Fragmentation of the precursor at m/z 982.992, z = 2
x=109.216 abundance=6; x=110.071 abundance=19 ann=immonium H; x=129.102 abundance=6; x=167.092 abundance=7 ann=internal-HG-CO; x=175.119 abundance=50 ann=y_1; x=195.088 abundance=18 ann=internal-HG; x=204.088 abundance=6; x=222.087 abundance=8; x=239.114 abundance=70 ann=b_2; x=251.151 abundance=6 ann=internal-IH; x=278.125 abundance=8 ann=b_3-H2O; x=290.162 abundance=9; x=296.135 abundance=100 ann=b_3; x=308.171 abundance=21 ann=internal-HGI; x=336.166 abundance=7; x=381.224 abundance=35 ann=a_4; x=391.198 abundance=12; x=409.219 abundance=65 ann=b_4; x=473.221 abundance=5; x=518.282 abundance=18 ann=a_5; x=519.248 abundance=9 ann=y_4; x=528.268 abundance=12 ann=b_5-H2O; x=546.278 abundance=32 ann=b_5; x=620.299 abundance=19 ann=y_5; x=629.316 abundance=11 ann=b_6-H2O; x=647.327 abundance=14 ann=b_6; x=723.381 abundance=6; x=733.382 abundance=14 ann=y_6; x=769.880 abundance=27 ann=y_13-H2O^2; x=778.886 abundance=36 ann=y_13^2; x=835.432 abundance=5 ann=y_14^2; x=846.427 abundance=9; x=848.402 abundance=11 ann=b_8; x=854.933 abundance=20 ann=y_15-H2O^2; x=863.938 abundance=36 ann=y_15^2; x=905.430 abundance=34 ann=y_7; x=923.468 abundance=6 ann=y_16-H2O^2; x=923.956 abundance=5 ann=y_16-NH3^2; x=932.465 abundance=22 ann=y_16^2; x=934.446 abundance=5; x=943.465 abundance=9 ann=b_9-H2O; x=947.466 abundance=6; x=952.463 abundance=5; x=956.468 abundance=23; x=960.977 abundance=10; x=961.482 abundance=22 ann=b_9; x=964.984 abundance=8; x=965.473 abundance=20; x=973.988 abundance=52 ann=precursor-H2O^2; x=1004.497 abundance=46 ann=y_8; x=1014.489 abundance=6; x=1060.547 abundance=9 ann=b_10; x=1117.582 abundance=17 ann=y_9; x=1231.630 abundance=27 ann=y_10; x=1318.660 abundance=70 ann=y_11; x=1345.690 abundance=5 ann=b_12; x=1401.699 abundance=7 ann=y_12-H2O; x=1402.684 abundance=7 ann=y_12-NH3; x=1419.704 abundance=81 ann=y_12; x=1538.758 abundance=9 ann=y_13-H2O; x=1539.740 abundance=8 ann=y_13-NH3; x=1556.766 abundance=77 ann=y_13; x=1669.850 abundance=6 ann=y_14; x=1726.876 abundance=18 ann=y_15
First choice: THGIHTSNIVD[Carbamidomethyl]LTQTDR
Match probability: 90%
Alternatives: -
Elemental formula: C81H133N27O30
Intensity explained: 89%
Bonds covered: 14 of 16
From protein: Uterocalin (Q28388)
Location: 158-174
Precursor neutral mass: 1963.969 Da

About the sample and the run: Species: Equus caballus. The sample: material: embryo (conceptus). Digestion: trypsin. MS instrument: Q Exactive HF | fragmentation: HCD.